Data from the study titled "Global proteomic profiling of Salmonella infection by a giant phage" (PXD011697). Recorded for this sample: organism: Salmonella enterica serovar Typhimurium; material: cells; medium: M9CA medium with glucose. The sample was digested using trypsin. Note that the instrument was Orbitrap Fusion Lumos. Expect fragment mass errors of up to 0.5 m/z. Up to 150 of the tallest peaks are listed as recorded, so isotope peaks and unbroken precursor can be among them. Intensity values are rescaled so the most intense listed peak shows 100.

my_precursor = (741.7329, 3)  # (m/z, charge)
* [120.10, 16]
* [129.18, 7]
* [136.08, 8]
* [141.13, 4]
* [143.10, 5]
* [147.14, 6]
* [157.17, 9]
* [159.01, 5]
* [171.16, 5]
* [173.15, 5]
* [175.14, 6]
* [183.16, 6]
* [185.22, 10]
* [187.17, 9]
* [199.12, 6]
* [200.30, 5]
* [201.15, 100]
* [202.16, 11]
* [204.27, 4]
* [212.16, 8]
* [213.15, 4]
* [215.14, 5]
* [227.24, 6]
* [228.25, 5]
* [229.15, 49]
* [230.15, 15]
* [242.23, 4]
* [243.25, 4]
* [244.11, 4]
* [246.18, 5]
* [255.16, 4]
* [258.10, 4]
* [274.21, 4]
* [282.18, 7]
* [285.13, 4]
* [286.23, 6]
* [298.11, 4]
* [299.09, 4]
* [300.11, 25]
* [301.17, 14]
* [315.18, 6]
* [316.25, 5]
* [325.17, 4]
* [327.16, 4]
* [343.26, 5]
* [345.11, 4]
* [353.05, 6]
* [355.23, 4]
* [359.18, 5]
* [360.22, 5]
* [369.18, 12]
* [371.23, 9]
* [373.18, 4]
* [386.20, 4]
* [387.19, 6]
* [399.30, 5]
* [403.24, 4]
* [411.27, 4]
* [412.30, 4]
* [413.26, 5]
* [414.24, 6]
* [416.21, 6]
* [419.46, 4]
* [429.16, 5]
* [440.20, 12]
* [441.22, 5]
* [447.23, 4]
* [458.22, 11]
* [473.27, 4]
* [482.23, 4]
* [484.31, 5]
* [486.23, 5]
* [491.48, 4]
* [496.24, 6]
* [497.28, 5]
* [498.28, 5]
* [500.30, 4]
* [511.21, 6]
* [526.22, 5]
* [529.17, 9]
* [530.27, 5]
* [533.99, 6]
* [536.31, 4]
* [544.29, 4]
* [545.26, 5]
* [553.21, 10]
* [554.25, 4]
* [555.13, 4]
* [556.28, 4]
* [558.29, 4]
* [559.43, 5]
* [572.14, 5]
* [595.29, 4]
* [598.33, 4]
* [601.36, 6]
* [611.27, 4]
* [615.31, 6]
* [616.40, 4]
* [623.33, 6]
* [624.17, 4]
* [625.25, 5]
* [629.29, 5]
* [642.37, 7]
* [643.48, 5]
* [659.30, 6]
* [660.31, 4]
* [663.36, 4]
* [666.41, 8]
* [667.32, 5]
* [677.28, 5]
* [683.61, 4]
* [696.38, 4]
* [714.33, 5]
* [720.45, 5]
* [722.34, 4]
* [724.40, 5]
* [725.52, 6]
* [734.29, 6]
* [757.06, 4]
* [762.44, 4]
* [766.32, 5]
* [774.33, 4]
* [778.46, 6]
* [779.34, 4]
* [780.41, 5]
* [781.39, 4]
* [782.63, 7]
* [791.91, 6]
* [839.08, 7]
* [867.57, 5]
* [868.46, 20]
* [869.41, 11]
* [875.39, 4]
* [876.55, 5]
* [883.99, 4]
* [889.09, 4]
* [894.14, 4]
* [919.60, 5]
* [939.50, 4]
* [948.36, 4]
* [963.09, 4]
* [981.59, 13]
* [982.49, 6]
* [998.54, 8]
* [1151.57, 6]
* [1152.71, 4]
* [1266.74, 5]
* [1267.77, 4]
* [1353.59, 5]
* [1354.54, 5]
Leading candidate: DIASAAIDLSDGLISDLGHIVK (65%); alternatively DIASAAIDISDGLISDLGHIVK (30%)
Mass alone cannot separate the I and L versions.
Measured neutral mass: 2222.177 Da
Labelled peaks for the leading candidate: 147.14 is y1+, 201.15 is a2+, 229.15 is b2+, 246.18 is y2+, 300.11 is b3+, 369.18 is b4-H2O+, 387.19 is b4+, 440.20 is b5-H2O+, 458.22 is b5+, 496.24 is y4+, 529.17 is b6+, 553.21 is y5+, 554.25 is y5+ M+1, 642.37 is b7+, 666.41 is y6+, 868.46 is y8+, 869.41 is y8+ M+1, 939.50 is b10-H2O+, 981.59 is y9+, 982.49 is y9+ M+1, 1151.57 is y11+, 1152.71 is y11+ M+1, 1266.74 is y12+, 1267.77 is y12+ M+1